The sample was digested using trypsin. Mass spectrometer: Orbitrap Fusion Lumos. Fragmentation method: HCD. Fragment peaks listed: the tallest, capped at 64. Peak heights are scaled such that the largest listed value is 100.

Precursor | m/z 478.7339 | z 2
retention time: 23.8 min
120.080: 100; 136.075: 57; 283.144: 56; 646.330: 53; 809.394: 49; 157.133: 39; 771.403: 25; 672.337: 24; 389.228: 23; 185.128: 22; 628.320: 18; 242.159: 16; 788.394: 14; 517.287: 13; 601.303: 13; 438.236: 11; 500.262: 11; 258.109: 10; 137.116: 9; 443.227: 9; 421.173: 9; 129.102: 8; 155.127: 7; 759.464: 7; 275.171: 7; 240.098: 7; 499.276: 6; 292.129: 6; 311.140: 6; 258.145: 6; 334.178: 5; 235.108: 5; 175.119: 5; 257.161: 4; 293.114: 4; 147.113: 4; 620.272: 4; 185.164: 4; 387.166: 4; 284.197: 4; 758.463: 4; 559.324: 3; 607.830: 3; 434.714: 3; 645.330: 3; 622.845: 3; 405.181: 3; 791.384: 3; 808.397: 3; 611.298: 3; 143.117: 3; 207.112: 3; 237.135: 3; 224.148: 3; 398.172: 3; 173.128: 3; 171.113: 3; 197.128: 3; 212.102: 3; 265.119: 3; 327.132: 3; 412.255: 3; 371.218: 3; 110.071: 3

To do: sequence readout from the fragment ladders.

At charge 2+, a precursor m/z of 478.7339 gives a neutral mass of 955.453 Da.

Beginning at water plus a proton (19.018), read the y ions from the C-terminus:
y1 155.127: +136.109 = K(+8.01)
y2 242.159: +87.032 = S
y3 389.228: +147.069 = F
y4 517.287: +128.059 = Q
y5 646.330: +129.043 = E
y6 809.394: +163.064 = Y
MH+ exceeds the last y ion by 147.07, corresponding to F

Peptide match FYEQFSK(+8); calc. mass 955.453 Da.

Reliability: 99%
Ion assignments: Imm-F 120.080, Imm-Y 136.075, y1-H2O 137.116, y1 155.127, internal-FS-CO 207.112, y2-H2O 224.148, internal-FS 235.108, internal-EQ-H2O 240.098, y2 242.159, internal-EQ 258.109, internal-YE-CO 265.119, a2 283.144, internal-YE 293.114, b2 311.140, y3-H2O 371.218, y3 389.228, internal-YEQ 421.173, y4-H2O 499.276, y4-NH3 500.262, y4 517.287, y5-H2O 628.320, y5 646.330, y6-H2O 791.384, y6 809.394